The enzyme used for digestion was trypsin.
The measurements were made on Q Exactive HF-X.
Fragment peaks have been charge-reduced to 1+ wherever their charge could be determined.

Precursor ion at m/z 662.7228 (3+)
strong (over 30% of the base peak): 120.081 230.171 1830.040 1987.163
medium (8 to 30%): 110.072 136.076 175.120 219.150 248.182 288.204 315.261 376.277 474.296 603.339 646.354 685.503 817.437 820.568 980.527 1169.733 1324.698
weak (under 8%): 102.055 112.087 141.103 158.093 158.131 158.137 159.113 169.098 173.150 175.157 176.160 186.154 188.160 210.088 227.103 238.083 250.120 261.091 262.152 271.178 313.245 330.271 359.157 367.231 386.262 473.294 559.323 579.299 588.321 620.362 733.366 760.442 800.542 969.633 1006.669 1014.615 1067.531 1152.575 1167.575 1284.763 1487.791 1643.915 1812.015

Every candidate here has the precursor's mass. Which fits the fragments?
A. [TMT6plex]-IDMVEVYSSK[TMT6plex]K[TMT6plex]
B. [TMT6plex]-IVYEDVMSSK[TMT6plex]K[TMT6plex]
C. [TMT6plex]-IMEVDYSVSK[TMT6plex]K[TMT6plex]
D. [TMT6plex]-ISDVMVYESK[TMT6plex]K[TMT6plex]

Option C. Matching the b and y ions to the spectrum gives 5 for A, 3 for B, 10 for C and 3 for D.

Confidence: 99%
Peak annotations:
102.055  immonium E
136.076  immonium Y
230.171  whole tag
315.261  a1
376.277  y1
474.296  b2
603.339  b3
817.437  b5
820.568  y3
1006.669  y5
1067.531  b7
1169.733  y6
1284.763  y7
1643.915  y10